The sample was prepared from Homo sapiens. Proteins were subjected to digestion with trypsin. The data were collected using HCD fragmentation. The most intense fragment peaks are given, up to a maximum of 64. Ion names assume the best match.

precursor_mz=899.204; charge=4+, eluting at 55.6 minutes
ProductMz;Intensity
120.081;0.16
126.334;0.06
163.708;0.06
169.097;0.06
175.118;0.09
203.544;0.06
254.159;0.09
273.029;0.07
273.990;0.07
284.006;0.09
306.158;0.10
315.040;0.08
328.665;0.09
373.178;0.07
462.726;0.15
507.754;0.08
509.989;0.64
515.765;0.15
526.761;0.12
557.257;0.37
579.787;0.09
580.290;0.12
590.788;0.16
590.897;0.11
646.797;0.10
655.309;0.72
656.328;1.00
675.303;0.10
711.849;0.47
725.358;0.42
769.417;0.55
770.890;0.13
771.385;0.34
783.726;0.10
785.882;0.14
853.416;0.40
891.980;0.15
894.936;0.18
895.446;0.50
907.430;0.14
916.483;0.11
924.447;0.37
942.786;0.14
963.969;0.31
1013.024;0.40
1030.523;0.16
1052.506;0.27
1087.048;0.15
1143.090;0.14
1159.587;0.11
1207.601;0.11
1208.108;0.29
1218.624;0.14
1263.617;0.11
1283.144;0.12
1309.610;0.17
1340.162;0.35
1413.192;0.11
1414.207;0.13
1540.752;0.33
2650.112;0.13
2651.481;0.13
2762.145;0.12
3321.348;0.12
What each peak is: 175.118 (y1), 306.158 (y2), 557.257 (y4), 656.328 (y5), 328.665 (y5 2+), 769.417 (y6), 916.483 (y7), 1030.523 (y8), 515.765 (y8 2+), 579.787 (y10 2+), 1540.752 (y14), 770.890 (y14 2+), 1013.024 (y18 2+), 1143.090 (y20 2+), 1207.601 (y21 2+), 254.159 (b2), 725.358 (b7), 853.416 (b8), 924.447 (b9), 462.726 (b9 2+), 1052.506 (b10), 526.761 (b10 2+), 590.788 (b11 2+), 1309.610 (b12), 655.309 (b12 2+), 711.849 (b13 2+), 1218.624 (b22 2+), 1413.192 (b26 2+), 907.430 (b9-NH3), 646.797 (b12-NH3 2+), 894.936 (precursor-NH3 4+), 169.097 (internal PA), 120.081 (imm. F), 580.290 (y10 2+ isotope), 1208.108 (y21 2+ isotope)
Peptide candidates:
#1 RPPASSEQAQQELFNELKPAVDGANFIVNHMR - 0.99
Modified residues: none
Chemical formula: C156H245N47O49S
Cleavages seen: 18 of 31
From protein: Acetylcholine receptor subunit delta (CHRND, Q07001)
Position in protein: 419-450
Species: Homo sapiens
Observed mass: 3592.787 Da
Residues the ladder does not order: R1-P2, P3-E7, N15-K18, P19-D22, G23-A24, N29-H30